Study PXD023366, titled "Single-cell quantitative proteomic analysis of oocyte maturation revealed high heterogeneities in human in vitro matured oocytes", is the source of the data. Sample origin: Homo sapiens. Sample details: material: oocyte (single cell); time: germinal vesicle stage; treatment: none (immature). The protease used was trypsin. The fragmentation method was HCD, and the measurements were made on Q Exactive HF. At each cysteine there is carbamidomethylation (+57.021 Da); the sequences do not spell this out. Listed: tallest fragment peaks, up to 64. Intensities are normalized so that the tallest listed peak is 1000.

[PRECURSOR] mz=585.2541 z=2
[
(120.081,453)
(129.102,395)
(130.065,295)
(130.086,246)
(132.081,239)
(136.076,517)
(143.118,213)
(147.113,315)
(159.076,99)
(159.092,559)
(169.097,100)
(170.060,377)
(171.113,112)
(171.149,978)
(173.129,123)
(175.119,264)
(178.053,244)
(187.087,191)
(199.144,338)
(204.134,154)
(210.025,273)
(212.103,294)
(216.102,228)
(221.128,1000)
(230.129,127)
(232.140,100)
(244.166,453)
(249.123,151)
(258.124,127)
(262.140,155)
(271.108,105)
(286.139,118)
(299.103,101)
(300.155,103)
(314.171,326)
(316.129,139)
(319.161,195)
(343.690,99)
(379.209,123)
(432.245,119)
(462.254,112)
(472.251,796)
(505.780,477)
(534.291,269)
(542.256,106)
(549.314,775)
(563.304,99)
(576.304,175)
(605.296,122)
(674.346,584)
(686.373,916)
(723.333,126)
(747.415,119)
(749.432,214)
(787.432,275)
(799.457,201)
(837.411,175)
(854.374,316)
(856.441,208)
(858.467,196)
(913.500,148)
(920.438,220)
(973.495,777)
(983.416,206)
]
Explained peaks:
147.113	y1
262.140	y2
462.254	y4
563.304	y5
723.333	y6
854.374	y7
983.416	y8
316.129	b2
129.102	y1-18
130.086	y1-17
159.092	W immonium
Call: WEMCTSIDK
Match confidence: 0.90
PTMs: only the fixed ones
Formula: C49H76N12O17S2
Calculated mass: 1168.4893 Da
Intensity explained: 15%
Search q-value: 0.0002
Organism: Homo sapiens
Precursor neutral mass: 1168.494 Da
Order not shown by the fragments: S6-I7